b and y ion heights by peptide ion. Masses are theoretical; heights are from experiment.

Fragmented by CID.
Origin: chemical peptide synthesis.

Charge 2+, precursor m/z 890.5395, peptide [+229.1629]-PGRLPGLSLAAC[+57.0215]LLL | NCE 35
```
1535.893 [2%] <b13>
1422.809 [1%] <b12>
1262.778 [8%] <b11>
1240.733 [1%] <y12>
1191.741 [7%] <b10>
1127.649 [8%] <y11>
1120.704 [5%] <b9>
1007.620 [3%] <b8>
973.575 [1%] <y9>
920.588 [3%] <b7>
860.491 [5%] <y8>
824.992 [100%] <b14++>
807.504 [6%] <b6>
773.459 [3%] <y7>
768.450 [51%] <b13++>
750.482 [5%] <b5>
727.432 [2%] <y14++>
711.908 [39%] <b12++>
698.921 [3%] <y13++>
660.375 [2%] <y6>
653.430 [9%] <b4>
631.893 [8%] <b11++>
596.374 [7%] <b10++>
560.856 [4%] <b9++>
540.346 [5%] <b3>
504.314 [1%] <b8++>
```

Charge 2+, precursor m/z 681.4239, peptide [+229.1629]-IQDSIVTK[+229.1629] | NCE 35
```
1019.593 [25%] <y7>
986.572 [7%] <b7>
891.535 [15%] <y6>
885.524 [18%] <b6>
786.456 [18%] <b5>
776.508 [90%] <y5>
689.476 [8%] <y4>
673.372 [15%] <b4>
586.340 [100%] <b3>
576.392 [27%] <y3>
477.323 [28%] <y2>
471.313 [14%] <b2>
376.276 [18%] <y1>
343.254 [19%] <b1>
```

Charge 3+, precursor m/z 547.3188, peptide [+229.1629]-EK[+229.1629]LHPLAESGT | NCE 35
```
760.945 [36%] <b10++>
732.435 [22%] <b9++>
688.919 [83%] <b8++>
674.336 [27%] <y7>
624.397 [55%] <b7++>
588.879 [62%] <b6++>
532.337 [6%] <b5++>
483.810 [100%] <b4++>
464.199 [5%] <y5>
415.281 [5%] <b3++>
393.162 [23%] <y4>
358.739 [2%] <b2++>
264.119 [2%] <y3>
```

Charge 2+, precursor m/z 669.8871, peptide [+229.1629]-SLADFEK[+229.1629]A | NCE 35
```
1022.572 [13%] <y7>
909.488 [20%] <y6>
892.461 [21%] <b6>
838.451 [18%] <y5>
763.419 [6%] <b5>
723.424 [88%] <y4>
625.363 [47%] <b7++>
616.350 [100%] <b4>
576.355 [11%] <y3>
501.323 [15%] <b3>
447.313 [30%] <y2>
430.286 [14%] <b2>
317.202 [12%] <b1>
```

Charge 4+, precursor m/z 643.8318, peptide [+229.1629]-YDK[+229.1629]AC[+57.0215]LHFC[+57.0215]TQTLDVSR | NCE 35
```
1226.583 [6%] <y10>
1209.670 [2%] <b6>
1106.550 [1%] <b14++>
1079.515 [17%] <y9>
992.495 [1%] <b12++>
941.971 [3%] <b11++>
919.484 [30%] <y8>
877.942 [4%] <b10++>
865.518 [2%] <b3>
854.401 [2%] <y14++>
827.418 [4%] <b9++>
818.437 [14%] <y7>
800.069 [12%] <b16+++>
771.059 [3%] <b15+++>
747.402 [15%] <b8++>
738.867 [100%] <y12++>
727.365 [2%] <y16+++>
699.694 [5%] <b13+++>
690.378 [36%] <y6>
689.022 [13%] <y15+++>
682.325 [5%] <y11++>
673.868 [93%] <b7++>
661.999 [8%] <b12+++>
628.316 [25%] <b11+++>
613.795 [10%] <y10++>
605.339 [73%] <b6++>
589.330 [20%] <y5>
585.630 [13%] <b10+++>
569.936 [2%] <y14+++>
551.948 [43%] <b9+++>
548.797 [44%] <b5++>
546.257 [5%] <y13+++>
540.261 [5%] <y9++>
508.260 [11%] <b2>
498.604 [30%] <b8+++>
492.914 [2%] <y12+++>
476.246 [14%] <y4>
468.781 [5%] <b4++>
460.246 [2%] <y8++>
455.219 [2%] <y11+++>
449.581 [42%] <b7+++>
433.263 [3%] <b3++>
409.722 [1%] <y7++>
393.234 [1%] <b1>
361.219 [28%] <y3>
262.151 [3%] <y2>
```

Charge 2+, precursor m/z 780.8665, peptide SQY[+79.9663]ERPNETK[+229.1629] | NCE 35
```
1345.635 [3%] <y8>
1185.457 [8%] <b9>
1102.605 [7%] <y7>
1084.410 [30%] <b8>
973.563 [18%] <y6>
955.367 [11%] <b7>
841.324 [5%] <b6>
817.462 [80%] <y5>
744.271 [100%] <b5>
737.350 [44%] <y9++>
720.409 [37%] <y4>
673.321 [39%] <y8++>
606.366 [20%] <y3>
593.232 [3%] <b9++>
588.170 [15%] <b4>
551.806 [11%] <y7++>
542.708 [11%] <b8++>
487.285 [67%] <y6++>
478.187 [13%] <b7++>
477.323 [42%] <y2>
459.128 [12%] <b3>
409.234 [2%] <y5++>
376.276 [24%] <y1>
372.639 [4%] <b5++>
```

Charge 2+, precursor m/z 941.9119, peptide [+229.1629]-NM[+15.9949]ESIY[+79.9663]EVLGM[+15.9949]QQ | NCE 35
```
1608.689 [21%] <b11>
1461.653 [14%] <b10>
1404.632 [100%] <b9>
1291.548 [61%] <b8>
1263.533 [4%] <y10>
1192.479 [16%] <b7>
1063.417 [20%] <y8>
820.387 [28%] <y7>
707.323 [4%] <b4>
691.344 [12%] <y6>
620.291 [6%] <b3>
592.276 [31%] <y5>
491.249 [2%] <b2>
479.192 [26%] <y4>
422.170 [4%] <y3>
344.213 [2%] <b1>
275.135 [2%] <y2>
```

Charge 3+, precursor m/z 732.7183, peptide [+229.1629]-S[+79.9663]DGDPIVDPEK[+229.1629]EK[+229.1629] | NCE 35
```
1108.476 [12%] <b8>
1088.672 [1%] <y5>
993.449 [2%] <b7>
991.619 [1%] <y4>
910.940 [1%] <b12++>
900.493 [3%] <y12++>
894.381 [2%] <b6>
862.576 [1%] <y3>
842.980 [10%] <y11++>
756.956 [33%] <y9++>
708.429 [1%] <y8++>
684.244 [35%] <b4>
651.887 [4%] <y7++>
602.353 [3%] <y6++>
544.839 [100%] <y5++>
512.195 [4%] <b2>
505.318 [2%] <y2>
431.792 [4%] <y3++>
376.276 [5%] <y1>
```

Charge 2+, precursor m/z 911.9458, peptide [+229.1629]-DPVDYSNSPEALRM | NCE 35
```
1517.732 [2%] <b12>
1478.694 [63%] <y13>
1404.648 [3%] <b11>
1381.642 [2%] <y12>
1333.611 [10%] <b10>
1282.573 [9%] <y11>
1167.546 [100%] <y10>
1107.516 [12%] <b8>
1020.484 [7%] <b7>
1004.483 [10%] <y9>
837.420 [21%] <b13++>
819.409 [9%] <b5>
803.408 [7%] <y7>
739.851 [2%] <y13++>
716.376 [11%] <y6>
656.345 [90%] <b4>
584.277 [1%] <y10++>
541.318 [9%] <b3>
490.281 [11%] <y4>
442.250 [2%] <b2>
345.197 [39%] <b1>
```

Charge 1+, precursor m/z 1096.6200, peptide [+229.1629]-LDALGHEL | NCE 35
```
965.525 [100%] <b7>
836.483 [56%] <b6>
754.373 [11%] <y7>
699.424 [41%] <b5>
642.402 [41%] <b4>
639.346 [8%] <y6>
568.309 [2%] <y5>
529.318 [27%] <b3>
458.281 [45%] <b2>
455.225 [2%] <y4>
398.203 [1%] <y3>
343.254 [2%] <b1>
```